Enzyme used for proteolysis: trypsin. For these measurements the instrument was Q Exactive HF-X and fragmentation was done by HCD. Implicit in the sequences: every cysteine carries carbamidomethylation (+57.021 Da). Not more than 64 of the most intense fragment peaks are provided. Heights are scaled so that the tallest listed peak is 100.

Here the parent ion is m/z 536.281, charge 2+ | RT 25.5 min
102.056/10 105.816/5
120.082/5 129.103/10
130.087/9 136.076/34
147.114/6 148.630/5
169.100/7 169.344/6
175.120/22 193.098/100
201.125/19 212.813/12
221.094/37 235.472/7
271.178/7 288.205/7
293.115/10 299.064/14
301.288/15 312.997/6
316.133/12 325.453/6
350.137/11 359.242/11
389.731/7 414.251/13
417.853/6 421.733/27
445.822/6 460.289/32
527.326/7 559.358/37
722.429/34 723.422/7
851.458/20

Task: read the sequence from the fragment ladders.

The neutral mass of the precursor (m/z 536.281, 2+) is 1070.547 Da.

Beginning at water plus a proton (19.018), read the y ions from the C-terminus:
y1 175.120: +156.102 = R
y2 288.205: +113.085 = L/I
y3 359.242: +71.037 = A
y4 460.289: +101.047 = T
y5 559.358: +99.069 = V
y6 722.429: +163.071 = Y
y7 851.458: +129.029 = E
Subtract the last y ion from the whole peptide (MH+): 220.10 = possibly G + Y

Reading the b ions from the N-terminus, with a proton (1.007) as the start:
b2 221.094: +220.087 = possibly G + Y
b3 350.137: +129.043 = E

Reading, N- to C-terminus: <220.087>EYVTALR (unresolved stretches are given as masses). Each L may be isoleucine.

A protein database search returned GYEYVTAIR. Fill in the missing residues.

220.087 Da is GY, whose residues add up to 220.085.
The whole peptide comes to 1070.540 Da, against 1070.547 measured.

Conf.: high
Assigned peaks:
175.120	y1
288.205	y2
359.242	y3
460.289	y4
559.358	y5
722.429	y6
851.458	y7
221.094	b2
350.137	b3
271.178	y2-17
193.098	a2
201.125	int VT
293.115	int YE
102.056	Imm-E
136.076	Imm-Y